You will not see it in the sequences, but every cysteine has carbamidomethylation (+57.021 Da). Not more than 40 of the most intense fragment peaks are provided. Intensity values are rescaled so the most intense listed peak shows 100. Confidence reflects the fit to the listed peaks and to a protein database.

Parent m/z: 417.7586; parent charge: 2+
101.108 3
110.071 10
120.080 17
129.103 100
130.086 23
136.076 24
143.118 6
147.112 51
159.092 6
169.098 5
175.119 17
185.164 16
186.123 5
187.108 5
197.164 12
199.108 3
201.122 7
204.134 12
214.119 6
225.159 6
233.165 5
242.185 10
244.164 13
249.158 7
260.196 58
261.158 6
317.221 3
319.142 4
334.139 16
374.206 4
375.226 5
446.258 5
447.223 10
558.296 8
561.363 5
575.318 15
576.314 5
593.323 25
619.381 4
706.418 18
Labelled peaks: a1 (101.108) | F immonium (120.080) | y1-H2O (129.103) | y1-NH3 (130.086) | y1 (147.112) | b2-NH3 (225.159) | internal LF-CO (233.165) | b2 (242.185) | y2 (260.196) | internal LF (261.158) | internal FAD (334.139) | y3 (375.226) | y4 (446.258) | internal LFAD (447.223) | b5-NH3 (558.296) | b5 (575.318) | y5 (593.323) | y6 (706.418)
Best hit: KLFADIK
Assignment confidence: 0.99
Chemical formula: C40H67N9O10 | Monoisotopic mass: 833.5011 Da | Mass error: +1.9 ppm | Intensity explained: 68% | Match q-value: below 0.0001 | Precursor neutral mass: 833.503 Da

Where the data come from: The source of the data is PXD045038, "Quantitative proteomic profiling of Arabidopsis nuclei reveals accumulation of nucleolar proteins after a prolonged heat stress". Species of origin: Arabidopsis thaliana. Sample details: strain: Col-0; material: seedling nuclei; time: 15-day-old seedlings; medium: MS medium with 1% sucrose; extract: nuclear protein extract. Proteins were proteolysed with trypsin. Data acquired on Q Exactive Plus.